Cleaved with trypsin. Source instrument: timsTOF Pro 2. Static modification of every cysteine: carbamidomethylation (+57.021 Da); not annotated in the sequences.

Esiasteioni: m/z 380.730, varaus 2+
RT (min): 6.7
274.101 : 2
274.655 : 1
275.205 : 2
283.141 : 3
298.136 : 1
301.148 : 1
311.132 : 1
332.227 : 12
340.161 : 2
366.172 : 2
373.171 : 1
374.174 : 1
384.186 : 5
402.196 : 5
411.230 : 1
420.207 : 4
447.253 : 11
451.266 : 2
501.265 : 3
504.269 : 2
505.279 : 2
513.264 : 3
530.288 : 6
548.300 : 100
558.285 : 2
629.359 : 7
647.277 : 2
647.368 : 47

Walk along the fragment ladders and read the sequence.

The precursor sits at m/z 380.730 with charge 2+, so the neutral mass is 759.445 Da.

The y series is read from the C-terminus and starts from water plus a proton (19.018):
y2 275.205: +256.187 = a mass that would fit K + K
y3 332.227: +57.022 = G
y4 447.253: +115.026 = D
y5 548.300: +101.047 = T
y6 647.368: +99.068 = V
The last y ion falls 113.08 short of MH+, which corresponds to L/I

So far the sequence reads LVTDG<gap 256.187>, with masses in place of the unread parts. Each L may be isoleucine.

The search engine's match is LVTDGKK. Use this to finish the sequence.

256.187 Da is KK, whose residues add up to 256.190.
Calculated mass 759.449 Da; observed 759.445 Da.

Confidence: almost certain, 99%
Fragment annotation: int(TDG) 274.10, y5(2+) 274.66, y2 275.21, int(DGK) 301.15, y3 332.23, int(VTDG) 373.17, int(TDGK) 402.20, y4 447.25, y5-18 530.29, y5 548.30, y6-18 629.36, y6 647.37